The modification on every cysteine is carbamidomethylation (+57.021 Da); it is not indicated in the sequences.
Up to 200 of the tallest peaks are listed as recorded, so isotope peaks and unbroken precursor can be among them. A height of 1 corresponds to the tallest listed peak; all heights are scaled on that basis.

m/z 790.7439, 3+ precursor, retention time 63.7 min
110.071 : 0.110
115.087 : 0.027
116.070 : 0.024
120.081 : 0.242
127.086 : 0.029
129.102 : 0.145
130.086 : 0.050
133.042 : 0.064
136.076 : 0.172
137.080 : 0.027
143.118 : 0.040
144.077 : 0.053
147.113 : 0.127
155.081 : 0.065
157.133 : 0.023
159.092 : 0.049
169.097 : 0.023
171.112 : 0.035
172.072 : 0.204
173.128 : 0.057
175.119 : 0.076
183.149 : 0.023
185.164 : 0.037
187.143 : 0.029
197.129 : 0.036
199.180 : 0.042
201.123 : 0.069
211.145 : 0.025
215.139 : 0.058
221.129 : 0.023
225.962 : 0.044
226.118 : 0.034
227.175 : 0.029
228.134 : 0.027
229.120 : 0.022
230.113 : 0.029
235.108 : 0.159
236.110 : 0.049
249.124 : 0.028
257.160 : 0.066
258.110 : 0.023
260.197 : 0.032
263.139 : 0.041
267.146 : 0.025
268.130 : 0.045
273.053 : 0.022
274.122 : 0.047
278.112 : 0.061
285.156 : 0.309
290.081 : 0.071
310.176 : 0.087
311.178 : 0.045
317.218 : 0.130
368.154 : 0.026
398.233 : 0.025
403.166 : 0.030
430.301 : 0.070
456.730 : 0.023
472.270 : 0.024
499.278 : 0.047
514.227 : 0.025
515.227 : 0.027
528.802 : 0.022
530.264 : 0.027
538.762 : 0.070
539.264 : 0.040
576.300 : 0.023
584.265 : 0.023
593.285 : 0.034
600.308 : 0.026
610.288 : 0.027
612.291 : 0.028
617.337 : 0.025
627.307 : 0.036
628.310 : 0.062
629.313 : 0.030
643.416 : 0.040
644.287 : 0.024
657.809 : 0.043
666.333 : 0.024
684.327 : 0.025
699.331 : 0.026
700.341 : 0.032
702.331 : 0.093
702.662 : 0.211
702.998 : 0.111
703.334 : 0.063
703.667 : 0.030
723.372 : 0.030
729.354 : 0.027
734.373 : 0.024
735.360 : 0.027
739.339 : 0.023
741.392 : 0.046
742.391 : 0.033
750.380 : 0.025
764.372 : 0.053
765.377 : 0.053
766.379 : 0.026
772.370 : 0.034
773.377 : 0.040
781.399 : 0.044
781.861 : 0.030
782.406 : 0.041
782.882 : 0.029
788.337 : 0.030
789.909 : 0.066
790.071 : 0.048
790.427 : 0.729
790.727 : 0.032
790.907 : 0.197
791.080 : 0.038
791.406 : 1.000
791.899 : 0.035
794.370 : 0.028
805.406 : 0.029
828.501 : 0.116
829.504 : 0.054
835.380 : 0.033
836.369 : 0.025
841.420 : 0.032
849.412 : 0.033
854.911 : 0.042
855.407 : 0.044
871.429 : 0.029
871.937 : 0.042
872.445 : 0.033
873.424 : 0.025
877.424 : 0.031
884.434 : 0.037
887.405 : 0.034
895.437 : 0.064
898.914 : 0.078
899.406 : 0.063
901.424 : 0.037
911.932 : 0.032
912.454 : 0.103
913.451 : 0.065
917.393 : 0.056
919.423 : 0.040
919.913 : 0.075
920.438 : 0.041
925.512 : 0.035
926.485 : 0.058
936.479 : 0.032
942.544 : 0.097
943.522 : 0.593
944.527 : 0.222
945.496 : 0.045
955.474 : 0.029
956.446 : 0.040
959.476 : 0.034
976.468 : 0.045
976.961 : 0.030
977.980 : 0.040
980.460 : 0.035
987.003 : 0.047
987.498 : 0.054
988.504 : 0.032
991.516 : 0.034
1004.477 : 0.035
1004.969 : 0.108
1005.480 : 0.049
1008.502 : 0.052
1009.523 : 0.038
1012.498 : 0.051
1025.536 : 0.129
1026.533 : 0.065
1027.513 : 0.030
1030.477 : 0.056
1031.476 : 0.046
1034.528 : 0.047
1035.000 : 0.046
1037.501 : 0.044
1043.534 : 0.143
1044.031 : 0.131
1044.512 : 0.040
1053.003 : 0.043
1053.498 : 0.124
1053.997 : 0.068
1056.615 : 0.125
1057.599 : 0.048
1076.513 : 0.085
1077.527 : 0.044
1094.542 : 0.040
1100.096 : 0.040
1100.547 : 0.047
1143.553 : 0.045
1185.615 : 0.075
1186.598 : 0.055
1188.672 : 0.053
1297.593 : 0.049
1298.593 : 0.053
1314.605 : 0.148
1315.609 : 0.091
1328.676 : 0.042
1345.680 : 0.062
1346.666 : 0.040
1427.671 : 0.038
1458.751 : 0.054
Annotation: {"147.113": "y1 +K", "260.197": "y2 +L", "317.218": "y3 +G", "430.301": "y4 +I", "643.416": "y6 +NV", "828.501": "y8 +GQ", "943.522": "y9 +N(deam)", "472.270": "y9++", "1056.615": "y10 +I", "528.802": "y10++", "1345.680": "y12 +CE", "1458.751": "y13 +I", "871.937": "y15++ +HF", "936.479": "y16++ +E", "987.003": "y17++ +T", "1043.534": "y18++ +L", "1100.096": "y19++ +L", "172.072": "b2 +NG", "285.156": "b3 +L", "398.233": "b4 +L", "499.278": "b5 +T", "765.377": "b7 +EH", "912.454": "b8 +F", "456.730": "b8++", "1025.536": "b9 +I", "593.285": "b10++ +C", "1314.605": "b11 +E", "657.809": "b11++", "1427.671": "b12 +I", "1027.513": "b18++", "129.102": "y1-H2O", "130.086": "y1-NH3", "926.485": "y9-NH3", "1328.676": "y12-NH3", "977.980": "y17-H2O++", "1034.528": "y18-H2O++", "1035.000": "y18-NH3++", "267.146": "b3-H2O", "268.130": "b3-NH3", "895.437": "b8-NH3", "1008.502": "b9-NH3", "1297.593": "b11-NH3", "144.077": "a2", "257.160": "a3", "1185.615": "parent++", "143.118": "internal-GL-CO", "171.112": "internal-GL", "187.143": "internal-LT-CO", "197.129": "internal-LT-H2O", "199.180": "internal-LL-CO", "215.139": "internal-LT", "227.175": "internal-LL", "274.122": "internal-IC", "290.081": "internal-CE", "368.154": "internal-TEH", "403.166": "internal-ICE", "515.227": "internal-TEHF", "110.071": "Imm-H", "120.081": "Imm-F", "133.042": "Imm-C(cam)", "766.379": "b7 M+1", "829.504": "y8 M+1", "872.445": "y15++ M+1", "913.451": "b8 M+1", "944.527": "y9 M+1", "987.498": "y17++ M+1", "1026.533": "b9 M+1", "1044.031": "y18++ M+1", "1298.593": "b11-NH3 M+1", "1315.609": "b11 M+1"}
Peptide: NGLLTEHFICEIN(deam)GQNVIGLK
Chance of being right: 98%
Runners-up: none close
Elemental formula: C104H168N28O33S
Precursor mass error: +2.1 ppm
Matched intensity: 42%
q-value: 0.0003
Measured neutral mass: 2369.210 Da

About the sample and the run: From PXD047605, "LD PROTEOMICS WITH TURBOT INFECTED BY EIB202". Taxon: Scophthalmus maximus. Recorded for this sample: material: liver lipid droplets; time: 48 hours post-injection; treatment: PBS injection (control). Protein digestion was performed with trypsin. How were the spectra acquired? On Q Exactive HF, using HCD.